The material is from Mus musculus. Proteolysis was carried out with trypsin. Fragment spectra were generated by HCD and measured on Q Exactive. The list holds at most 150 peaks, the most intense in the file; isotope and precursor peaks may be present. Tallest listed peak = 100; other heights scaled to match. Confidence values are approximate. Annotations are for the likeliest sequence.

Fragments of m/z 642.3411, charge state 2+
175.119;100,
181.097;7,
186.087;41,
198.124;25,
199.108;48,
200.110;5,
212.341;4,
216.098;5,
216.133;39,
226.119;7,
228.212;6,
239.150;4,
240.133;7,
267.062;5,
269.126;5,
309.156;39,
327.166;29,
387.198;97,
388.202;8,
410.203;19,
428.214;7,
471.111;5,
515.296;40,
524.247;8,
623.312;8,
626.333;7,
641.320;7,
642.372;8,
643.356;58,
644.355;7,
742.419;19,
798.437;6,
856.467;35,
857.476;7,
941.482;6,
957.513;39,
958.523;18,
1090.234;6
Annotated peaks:
175.119	y1
387.198	y3
199.108	b2
186.087	internal GQ
515.296	y4
957.513	y8
309.156	b3-H2O
856.467	y7
327.166	b3
410.203	b4-H2O
742.419	y6
958.523	y8 iso1
524.247	b5-H2O
388.202	y3 iso1
623.312	b6-H2O
857.476	y7 iso1
428.214	b4
181.097	b2-H2O
216.098	internal TN
200.110	b2 iso1
Plausible peptides:
- (+27.99)-IGQTNVQKPDR (good, 90%)
PTMs: formylation on the N-terminus
Elemental formula: C53H90N18O19
Theoretical neutral mass: 1282.6630 Da
Precursor error: +3.6 ppm
Explained intensity: 73%
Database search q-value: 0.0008
Neutral mass: 1282.668 Da